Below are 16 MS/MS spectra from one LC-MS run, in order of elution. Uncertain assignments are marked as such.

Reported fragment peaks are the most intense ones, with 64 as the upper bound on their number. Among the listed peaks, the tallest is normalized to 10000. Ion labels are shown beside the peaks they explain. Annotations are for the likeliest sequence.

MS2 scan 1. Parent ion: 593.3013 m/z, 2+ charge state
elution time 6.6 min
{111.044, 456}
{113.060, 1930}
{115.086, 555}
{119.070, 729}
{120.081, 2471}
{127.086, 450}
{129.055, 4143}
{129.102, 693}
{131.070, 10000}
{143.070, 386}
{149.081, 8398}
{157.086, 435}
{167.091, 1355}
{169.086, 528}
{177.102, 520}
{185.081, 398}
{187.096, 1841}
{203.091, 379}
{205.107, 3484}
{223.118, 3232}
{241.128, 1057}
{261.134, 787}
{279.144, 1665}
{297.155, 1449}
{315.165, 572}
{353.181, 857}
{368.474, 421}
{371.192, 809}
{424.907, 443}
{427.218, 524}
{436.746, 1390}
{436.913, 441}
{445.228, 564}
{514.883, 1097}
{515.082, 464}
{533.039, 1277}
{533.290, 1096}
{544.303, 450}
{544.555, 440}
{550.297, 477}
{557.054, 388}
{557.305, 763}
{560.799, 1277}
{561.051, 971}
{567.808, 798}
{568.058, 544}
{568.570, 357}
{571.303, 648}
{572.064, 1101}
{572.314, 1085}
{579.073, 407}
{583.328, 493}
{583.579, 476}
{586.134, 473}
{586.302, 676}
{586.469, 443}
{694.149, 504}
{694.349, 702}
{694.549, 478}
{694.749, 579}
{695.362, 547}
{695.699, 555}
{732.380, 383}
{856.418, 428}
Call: unidentified

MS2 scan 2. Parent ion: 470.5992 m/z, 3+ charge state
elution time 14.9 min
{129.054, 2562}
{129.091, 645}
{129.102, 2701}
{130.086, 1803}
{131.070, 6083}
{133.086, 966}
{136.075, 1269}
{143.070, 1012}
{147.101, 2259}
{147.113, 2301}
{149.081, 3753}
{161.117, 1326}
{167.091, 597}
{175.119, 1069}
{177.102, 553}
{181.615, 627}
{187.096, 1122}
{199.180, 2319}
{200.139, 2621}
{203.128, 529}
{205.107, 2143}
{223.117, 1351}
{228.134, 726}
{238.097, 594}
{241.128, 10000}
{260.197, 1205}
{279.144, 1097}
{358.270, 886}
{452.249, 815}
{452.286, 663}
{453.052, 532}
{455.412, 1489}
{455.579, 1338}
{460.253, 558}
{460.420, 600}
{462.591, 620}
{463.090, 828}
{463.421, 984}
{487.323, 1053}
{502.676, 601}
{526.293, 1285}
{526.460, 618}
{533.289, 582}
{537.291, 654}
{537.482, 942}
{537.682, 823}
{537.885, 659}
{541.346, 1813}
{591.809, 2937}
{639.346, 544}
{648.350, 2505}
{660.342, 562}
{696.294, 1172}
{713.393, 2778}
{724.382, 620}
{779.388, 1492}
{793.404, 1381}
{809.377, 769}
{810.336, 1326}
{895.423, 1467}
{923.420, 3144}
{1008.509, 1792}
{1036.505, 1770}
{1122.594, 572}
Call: unknown

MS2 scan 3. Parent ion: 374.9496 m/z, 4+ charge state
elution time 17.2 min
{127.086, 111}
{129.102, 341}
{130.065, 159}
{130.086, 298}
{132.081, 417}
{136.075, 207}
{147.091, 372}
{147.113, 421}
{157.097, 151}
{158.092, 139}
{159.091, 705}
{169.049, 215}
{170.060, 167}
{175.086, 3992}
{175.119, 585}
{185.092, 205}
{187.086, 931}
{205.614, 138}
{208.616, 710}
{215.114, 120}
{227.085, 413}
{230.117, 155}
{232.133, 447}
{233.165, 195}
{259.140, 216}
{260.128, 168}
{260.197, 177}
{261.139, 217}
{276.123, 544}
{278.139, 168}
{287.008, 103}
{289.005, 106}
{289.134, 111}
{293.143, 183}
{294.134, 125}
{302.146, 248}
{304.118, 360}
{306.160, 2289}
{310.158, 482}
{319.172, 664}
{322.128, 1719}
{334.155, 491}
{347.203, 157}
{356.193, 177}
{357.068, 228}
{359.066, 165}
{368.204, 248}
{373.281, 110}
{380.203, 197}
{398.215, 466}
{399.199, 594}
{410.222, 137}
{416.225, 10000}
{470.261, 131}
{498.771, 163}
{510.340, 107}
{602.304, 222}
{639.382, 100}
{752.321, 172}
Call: no reliable match

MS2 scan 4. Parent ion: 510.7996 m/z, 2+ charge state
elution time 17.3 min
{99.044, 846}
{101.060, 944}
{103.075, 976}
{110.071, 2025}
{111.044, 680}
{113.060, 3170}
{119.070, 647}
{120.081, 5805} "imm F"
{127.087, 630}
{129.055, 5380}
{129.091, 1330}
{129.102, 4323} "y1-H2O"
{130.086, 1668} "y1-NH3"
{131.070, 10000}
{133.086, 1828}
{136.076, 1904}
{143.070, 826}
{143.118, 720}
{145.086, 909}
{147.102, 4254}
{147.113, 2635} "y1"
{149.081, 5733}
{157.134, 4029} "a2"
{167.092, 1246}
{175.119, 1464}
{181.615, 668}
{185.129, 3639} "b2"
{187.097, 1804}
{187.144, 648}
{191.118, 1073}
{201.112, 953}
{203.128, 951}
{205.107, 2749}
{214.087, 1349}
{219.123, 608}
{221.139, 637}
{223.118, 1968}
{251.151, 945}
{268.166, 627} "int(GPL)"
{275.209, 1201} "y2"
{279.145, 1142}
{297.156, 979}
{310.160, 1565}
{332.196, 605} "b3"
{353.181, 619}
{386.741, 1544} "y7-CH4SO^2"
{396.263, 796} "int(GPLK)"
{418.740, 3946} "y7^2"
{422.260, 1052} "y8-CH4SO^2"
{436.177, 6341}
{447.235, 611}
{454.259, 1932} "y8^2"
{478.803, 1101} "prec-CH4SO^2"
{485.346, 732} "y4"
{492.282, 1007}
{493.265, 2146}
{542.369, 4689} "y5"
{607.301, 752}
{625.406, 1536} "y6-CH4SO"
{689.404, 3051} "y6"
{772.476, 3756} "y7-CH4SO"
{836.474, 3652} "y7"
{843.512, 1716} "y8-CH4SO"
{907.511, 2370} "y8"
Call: LAFM[Oxidation]GPLKK
Probability: 99%
Close rivals: none in contention
Elemental formula: C48H81N11O11S | Residues whose order the peaks leave open: P6-L7

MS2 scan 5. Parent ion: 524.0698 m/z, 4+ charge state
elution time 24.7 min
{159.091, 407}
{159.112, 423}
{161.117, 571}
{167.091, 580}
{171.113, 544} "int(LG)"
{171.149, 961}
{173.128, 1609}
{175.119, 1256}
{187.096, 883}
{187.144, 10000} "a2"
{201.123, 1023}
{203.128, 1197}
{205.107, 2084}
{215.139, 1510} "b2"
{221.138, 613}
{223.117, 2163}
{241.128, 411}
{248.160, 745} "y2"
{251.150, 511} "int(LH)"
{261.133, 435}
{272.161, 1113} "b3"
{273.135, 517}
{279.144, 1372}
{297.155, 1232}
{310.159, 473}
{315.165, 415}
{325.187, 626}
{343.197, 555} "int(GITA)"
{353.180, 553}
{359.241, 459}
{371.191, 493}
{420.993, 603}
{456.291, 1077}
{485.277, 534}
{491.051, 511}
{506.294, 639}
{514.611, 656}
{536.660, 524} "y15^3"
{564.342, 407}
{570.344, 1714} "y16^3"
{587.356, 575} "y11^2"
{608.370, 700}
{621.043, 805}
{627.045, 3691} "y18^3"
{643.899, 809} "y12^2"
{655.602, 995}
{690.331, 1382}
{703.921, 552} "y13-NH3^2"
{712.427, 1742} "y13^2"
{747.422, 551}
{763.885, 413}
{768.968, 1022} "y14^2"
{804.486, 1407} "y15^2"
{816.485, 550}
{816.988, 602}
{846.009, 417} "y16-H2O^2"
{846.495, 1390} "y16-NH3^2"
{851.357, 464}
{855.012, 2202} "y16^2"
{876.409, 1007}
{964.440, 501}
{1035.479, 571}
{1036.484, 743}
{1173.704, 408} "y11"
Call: TLGITALHIKLRATGGNKTK
Probability: 90%
Close rivals: none in contention
Elemental formula: C92H165N29O26 | Residues whose order the peaks leave open: T1-L2, K10-K18, T19-K20

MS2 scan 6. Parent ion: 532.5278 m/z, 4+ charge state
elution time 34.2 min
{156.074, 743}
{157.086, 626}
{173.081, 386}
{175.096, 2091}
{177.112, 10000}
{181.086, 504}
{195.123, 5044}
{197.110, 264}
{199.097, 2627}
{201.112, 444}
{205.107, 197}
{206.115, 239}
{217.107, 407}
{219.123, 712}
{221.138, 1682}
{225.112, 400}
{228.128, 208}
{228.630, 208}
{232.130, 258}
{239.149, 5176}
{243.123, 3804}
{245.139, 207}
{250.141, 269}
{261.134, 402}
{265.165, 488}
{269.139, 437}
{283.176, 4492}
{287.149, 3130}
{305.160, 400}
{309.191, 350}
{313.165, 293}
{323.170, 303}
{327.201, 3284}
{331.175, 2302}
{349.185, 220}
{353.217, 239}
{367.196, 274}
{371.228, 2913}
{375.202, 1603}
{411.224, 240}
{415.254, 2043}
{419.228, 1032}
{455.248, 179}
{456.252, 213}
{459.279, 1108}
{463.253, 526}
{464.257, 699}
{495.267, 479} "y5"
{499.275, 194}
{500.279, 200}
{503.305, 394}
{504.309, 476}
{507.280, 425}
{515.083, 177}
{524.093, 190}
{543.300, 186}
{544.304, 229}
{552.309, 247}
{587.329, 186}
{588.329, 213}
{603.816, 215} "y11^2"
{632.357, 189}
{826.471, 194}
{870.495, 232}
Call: MKIGLC[Carbamidomethyl]AFSGYKIYPGHGK
Probability: 60%
Close rivals: none in contention

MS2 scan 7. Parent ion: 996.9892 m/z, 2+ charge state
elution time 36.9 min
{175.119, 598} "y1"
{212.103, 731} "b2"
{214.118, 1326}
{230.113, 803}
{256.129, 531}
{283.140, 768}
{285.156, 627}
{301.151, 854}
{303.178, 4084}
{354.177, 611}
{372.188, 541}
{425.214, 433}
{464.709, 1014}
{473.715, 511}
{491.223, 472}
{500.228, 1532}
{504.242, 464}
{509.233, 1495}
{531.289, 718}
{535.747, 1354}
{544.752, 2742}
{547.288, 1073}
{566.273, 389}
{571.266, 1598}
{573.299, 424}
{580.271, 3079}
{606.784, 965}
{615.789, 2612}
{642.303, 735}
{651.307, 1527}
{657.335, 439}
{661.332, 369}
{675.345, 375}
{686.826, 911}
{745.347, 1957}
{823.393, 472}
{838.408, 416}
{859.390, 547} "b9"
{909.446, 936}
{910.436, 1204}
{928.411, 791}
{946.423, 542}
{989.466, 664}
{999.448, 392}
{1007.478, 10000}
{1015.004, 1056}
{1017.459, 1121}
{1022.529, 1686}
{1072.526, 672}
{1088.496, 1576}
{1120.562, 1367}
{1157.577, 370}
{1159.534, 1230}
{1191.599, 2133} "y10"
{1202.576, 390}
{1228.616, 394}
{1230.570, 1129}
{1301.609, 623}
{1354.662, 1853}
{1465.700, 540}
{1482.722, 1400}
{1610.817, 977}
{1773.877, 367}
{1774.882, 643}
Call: NPVEGFSAGLIDENDIFR
Probability: 45%
Close rivals: none in contention

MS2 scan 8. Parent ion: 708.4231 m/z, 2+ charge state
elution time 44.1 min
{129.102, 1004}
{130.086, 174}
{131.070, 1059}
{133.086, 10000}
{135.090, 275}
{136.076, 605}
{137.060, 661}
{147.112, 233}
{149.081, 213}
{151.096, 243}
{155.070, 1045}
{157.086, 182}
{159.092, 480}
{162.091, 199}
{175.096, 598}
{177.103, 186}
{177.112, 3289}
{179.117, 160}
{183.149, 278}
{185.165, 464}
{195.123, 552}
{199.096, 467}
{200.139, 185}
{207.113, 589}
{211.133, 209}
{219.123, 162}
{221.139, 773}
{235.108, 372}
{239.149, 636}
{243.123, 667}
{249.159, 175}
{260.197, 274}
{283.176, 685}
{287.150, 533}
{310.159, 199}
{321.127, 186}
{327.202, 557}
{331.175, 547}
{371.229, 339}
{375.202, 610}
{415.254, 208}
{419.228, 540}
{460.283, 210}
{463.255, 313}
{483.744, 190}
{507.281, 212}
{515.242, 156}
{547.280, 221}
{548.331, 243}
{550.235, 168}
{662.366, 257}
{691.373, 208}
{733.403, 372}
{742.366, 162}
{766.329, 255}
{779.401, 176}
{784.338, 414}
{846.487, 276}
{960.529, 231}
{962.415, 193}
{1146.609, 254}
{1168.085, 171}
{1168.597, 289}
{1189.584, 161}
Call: unassigned

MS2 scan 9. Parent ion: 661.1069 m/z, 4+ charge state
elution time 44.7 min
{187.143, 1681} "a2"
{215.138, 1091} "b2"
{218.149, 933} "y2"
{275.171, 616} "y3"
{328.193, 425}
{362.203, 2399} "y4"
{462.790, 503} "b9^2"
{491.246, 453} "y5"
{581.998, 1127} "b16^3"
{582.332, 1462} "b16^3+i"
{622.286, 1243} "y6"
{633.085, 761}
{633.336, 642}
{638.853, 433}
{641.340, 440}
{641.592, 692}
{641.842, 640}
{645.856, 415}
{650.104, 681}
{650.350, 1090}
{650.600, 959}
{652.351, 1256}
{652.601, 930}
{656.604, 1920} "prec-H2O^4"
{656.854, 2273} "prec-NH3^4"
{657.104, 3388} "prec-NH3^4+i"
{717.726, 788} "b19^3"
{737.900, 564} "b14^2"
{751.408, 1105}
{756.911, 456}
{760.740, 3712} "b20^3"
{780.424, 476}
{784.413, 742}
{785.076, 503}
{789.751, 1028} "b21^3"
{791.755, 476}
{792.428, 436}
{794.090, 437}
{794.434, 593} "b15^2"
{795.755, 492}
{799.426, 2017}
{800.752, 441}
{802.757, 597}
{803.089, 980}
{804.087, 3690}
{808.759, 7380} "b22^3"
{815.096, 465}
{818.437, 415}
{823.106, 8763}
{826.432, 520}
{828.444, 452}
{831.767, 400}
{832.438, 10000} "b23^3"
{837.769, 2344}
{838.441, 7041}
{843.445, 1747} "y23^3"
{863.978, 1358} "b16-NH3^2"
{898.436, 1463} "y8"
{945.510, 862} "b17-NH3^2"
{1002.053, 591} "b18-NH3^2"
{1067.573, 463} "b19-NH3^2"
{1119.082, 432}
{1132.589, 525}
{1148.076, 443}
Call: LTGGLAVRRAC[Carbamidomethyl]YGVLRYIMESGAK
Probability: 99%
Close rivals: none in contention
Elemental formula: C115H193N35O32S2 | Residues whose order the peaks leave open: G3-R9, A10-V14, Y17-I18

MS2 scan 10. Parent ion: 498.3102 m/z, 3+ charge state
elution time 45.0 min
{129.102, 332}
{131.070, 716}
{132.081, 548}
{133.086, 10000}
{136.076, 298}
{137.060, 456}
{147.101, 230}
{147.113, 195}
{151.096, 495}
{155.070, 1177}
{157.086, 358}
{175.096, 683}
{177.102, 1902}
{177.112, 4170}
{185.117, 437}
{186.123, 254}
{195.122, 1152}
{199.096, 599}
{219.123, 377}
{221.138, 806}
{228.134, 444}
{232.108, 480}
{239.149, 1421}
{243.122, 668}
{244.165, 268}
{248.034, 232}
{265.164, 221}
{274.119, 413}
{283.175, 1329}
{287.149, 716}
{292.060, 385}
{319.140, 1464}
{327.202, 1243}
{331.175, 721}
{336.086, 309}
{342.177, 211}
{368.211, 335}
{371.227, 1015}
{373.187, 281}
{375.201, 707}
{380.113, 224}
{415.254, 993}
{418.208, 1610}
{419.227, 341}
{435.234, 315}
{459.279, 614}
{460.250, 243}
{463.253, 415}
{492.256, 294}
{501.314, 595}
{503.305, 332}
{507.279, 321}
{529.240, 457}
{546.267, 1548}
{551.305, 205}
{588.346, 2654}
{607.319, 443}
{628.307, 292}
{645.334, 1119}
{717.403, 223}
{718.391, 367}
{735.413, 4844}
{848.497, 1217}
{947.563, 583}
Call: no reliable match

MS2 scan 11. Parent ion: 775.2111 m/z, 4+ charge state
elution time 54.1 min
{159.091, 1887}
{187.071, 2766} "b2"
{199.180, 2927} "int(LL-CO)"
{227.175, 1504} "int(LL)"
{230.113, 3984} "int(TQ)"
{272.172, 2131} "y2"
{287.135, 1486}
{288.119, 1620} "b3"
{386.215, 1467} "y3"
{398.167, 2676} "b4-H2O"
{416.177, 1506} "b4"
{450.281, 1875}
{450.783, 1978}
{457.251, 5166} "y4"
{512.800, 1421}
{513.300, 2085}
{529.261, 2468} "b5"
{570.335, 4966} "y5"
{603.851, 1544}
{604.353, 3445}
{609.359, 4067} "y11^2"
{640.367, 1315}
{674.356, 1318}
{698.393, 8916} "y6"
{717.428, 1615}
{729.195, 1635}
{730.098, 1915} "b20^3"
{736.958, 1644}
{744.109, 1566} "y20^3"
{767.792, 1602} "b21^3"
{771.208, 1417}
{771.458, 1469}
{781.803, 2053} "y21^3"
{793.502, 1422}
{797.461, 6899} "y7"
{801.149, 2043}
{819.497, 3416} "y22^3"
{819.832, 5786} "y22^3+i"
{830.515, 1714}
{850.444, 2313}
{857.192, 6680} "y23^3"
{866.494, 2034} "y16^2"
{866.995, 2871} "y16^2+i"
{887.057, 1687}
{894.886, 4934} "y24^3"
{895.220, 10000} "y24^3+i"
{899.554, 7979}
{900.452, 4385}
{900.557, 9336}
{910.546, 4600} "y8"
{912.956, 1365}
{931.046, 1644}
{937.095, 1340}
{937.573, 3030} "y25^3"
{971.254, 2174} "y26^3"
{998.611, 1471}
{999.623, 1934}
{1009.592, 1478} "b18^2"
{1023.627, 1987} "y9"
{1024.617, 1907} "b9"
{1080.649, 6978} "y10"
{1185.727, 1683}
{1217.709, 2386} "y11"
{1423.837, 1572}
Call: ADTQLLLLRLTKGEISKHGLLVQLANPR
Probability: 99%
Close rivals: none in contention
Elemental formula: C138H241N41O39 | Residues whose order the peaks leave open: A1-D2, L10-K12, G13-K17, P27-R28

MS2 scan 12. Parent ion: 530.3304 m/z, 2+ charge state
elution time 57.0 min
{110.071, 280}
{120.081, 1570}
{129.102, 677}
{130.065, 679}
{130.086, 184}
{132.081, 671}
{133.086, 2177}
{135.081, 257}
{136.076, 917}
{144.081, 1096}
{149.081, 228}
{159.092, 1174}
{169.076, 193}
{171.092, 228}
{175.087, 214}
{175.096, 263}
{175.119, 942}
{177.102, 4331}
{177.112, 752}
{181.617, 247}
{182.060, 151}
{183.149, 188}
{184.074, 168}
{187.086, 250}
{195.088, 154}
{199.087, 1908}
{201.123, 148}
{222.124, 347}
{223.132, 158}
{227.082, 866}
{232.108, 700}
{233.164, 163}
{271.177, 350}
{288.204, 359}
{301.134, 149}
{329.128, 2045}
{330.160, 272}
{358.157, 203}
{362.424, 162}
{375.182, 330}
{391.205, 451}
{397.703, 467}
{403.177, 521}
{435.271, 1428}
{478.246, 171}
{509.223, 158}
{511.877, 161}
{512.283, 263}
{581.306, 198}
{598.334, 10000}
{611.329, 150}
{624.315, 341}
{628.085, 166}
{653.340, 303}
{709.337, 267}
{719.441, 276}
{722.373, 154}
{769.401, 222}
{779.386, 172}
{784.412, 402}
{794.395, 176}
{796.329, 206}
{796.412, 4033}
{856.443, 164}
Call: no confident match

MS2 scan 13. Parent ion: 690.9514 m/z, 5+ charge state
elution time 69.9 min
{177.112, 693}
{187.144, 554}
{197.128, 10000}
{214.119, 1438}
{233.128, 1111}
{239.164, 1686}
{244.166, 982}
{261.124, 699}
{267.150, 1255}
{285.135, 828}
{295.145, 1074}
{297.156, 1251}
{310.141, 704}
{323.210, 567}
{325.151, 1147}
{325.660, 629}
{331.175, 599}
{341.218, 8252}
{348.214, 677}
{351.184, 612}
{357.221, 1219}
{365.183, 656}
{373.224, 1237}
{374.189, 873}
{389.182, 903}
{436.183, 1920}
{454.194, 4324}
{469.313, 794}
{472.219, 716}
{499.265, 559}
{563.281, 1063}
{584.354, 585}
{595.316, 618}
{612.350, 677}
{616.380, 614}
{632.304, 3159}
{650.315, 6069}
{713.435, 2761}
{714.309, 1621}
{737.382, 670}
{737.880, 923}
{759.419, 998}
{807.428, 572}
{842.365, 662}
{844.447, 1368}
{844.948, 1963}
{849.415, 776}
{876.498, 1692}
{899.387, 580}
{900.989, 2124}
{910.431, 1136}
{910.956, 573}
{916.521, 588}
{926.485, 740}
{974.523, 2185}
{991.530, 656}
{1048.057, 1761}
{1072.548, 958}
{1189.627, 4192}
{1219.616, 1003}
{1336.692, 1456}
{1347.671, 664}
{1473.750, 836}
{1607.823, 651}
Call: no reliable match

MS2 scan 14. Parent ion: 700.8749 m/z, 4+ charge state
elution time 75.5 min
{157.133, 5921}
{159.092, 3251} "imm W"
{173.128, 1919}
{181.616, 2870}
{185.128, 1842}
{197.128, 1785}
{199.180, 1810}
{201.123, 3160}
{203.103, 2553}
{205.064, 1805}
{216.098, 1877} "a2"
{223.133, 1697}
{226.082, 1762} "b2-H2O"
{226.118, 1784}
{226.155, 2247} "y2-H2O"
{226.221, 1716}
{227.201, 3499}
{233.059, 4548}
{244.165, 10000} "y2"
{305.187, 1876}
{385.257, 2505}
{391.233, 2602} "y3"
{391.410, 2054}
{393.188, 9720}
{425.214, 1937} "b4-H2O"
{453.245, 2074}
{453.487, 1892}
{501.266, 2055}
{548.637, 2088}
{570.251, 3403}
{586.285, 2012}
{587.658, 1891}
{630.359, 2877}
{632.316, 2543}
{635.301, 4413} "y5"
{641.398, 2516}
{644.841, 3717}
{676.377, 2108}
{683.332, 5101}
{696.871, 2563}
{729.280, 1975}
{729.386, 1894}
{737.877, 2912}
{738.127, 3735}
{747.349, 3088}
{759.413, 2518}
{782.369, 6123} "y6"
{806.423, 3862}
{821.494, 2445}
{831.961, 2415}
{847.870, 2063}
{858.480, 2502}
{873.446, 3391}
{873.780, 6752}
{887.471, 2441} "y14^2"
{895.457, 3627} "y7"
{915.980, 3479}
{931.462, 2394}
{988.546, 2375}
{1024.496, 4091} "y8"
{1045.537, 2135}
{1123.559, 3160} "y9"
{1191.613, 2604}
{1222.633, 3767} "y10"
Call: ENKAAWKAQYFIKVVELFDEFPK
Probability: 90%
Close rivals: none in contention
Elemental formula: C135H198N30O35 | Residues whose order the peaks leave open: E1-Q9, Y10-K13, D19-E20, P22-K23

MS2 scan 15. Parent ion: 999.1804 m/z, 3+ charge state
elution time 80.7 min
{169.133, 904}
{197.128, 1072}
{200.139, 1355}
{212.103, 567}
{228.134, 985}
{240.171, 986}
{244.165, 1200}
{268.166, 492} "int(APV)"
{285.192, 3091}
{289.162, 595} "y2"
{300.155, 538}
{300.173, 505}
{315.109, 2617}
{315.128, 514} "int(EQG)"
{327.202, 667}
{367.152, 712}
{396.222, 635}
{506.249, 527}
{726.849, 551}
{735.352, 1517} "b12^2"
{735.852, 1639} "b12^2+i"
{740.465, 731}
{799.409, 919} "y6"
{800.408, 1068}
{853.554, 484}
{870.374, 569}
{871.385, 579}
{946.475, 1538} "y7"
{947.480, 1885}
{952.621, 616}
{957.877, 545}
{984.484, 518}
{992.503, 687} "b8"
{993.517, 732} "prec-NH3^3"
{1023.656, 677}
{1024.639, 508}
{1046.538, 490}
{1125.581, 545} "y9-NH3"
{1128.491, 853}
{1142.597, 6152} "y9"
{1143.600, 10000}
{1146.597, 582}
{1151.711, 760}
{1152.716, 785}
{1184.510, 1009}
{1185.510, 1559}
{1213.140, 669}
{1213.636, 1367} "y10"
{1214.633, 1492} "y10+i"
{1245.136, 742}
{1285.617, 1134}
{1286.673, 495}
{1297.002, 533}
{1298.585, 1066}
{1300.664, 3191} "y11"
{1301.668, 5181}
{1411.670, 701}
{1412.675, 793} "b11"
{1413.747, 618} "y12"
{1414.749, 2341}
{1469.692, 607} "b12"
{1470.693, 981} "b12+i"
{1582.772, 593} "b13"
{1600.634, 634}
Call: [Acetyl]-VKPPFYAM[Oxidation]YEQGLISAPVFSFYLNR
Probability: 80%
Close rivals: VK[Acetyl]PPFYAM[Oxidation]YEQGLISAPVFSFYLNR - 10%
Positional isomers that this scan does not fully resolve.

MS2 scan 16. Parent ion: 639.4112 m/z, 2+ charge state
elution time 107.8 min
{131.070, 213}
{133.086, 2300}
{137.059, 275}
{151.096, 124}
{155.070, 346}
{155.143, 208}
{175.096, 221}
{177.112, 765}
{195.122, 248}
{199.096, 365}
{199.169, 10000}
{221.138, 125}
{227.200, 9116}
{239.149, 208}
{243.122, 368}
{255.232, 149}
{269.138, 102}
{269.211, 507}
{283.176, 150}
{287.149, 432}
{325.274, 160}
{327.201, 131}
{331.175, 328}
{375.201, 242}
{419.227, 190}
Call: unidentified

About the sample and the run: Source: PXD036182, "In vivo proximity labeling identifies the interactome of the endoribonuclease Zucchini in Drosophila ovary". The material is from Drosophila melanogaster. Experimental condition: material: ovary; extract: streptavidin-enriched biotinylated peptides. Proteins were subjected to digestion with trypsin. Data were collected with HCD fragmentation on Orbitrap Eclipse.